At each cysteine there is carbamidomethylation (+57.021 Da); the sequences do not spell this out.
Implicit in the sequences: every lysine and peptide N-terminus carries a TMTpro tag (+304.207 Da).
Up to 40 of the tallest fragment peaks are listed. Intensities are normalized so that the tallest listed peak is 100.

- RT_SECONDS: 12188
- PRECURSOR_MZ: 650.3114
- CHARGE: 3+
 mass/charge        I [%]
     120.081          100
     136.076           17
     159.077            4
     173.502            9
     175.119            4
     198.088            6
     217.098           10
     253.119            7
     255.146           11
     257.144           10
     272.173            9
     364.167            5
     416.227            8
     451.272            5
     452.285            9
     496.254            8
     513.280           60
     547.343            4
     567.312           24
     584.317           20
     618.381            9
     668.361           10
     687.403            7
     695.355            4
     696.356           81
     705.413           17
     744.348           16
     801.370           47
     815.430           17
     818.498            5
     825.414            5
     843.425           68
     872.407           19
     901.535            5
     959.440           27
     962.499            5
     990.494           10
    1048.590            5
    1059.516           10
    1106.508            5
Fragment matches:
ion	m/z
F immonium	120.081
internal SA	159.077
y1+	175.119
y2-NH3+	255.146
y5++	257.144
y2+	272.173
y7-NH3++	364.167
y4+	416.227
b1+	452.285
y5-NH3+	496.254
y5+	513.280
b2+	567.312
y6+	584.317
a3+	668.361
b3+	696.356
y7+	744.348
y8+	801.370
a4+	815.430
b4-H2O+	825.414
b4+	843.425
y9+	872.407
y10+	959.440
a5+	962.499
b5+	990.494
b6-H2O+	1059.516
y11+	1106.508
Top hit: FDEFFSAGCAPGSPR
Assignment confidence: very strong
Runners-up: -
Explained intensity: 84%; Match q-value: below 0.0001; Protein: Serotransferrin (TF, Q29443); Protein's organism: Bos taurus; Stretches of unproven order: G12-S13

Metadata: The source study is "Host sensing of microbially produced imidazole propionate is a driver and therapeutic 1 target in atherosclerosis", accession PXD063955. The analysed material came from Mus musculus. Peptides were generated by digestion with trypsin. The peptide ions were fragmented by HCD; the mass spectrometer was Orbitrap Fusion.